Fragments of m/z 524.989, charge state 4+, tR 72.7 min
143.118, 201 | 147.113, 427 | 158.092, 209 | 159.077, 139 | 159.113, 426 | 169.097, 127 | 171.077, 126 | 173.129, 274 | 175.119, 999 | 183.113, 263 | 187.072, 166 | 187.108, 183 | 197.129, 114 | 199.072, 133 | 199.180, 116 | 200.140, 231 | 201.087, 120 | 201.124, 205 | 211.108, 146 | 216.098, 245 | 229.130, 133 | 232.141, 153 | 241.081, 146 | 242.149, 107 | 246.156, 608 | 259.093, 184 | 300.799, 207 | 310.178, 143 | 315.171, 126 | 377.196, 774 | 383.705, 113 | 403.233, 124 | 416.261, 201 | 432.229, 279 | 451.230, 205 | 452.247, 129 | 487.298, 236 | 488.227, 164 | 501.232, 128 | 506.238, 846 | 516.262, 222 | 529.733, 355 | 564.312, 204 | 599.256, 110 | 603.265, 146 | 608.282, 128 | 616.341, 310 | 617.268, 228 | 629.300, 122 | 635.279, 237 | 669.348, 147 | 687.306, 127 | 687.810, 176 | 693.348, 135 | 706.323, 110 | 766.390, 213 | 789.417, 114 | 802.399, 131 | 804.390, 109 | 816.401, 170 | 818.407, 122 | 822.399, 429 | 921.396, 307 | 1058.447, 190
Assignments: 175.119 is y1, 246.156 is y2, 377.196 is y3, 506.238 is y4, 635.279 is y5, 706.323 is y6, 315.171 is b3, 501.232 is b5, 629.300 is b7, 921.396 is b9, 1058.447 is b10, 529.733 is b10(2+), 603.265 is b11(2+), 488.227 is b14(3+), 158.092 is y1-NH3, 229.130 is y2-NH3, 617.268 is y5-H2O, 169.097 is b2-NH3, 687.306 is b13-H2O(2+), 687.810 is b13-NH3(2+), 159.077 is int SA, 159.113 is int VS-CO, 187.072 is int GE, 187.108 is int VS, 201.087 is int EA, 241.081 is int EE-H2O, 259.093 is int EE
Top candidate: KGEADGAEYHFVSAEEMAR [confident]
Mods: none; Molecular formula: C89H133N25O32S; Calculated monoisotopic mass: 2095.9269 Da; Explained intensity: 52%; Stretches of unproven order: K1-E3, A4-D5, G6-A7, E8-Y9, V12-S13

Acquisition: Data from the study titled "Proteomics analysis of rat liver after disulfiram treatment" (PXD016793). This sample is of Rattus norvegicus origin. Sample conditions: strain: Sprague-Dawley; material: liver; treatment: disulfiram; dose: 100 mg/kg body weight; medium: standard diet; time: 12 weeks. Digest: trypsin. Instrument: Q Exactive; fragmentation: HCD.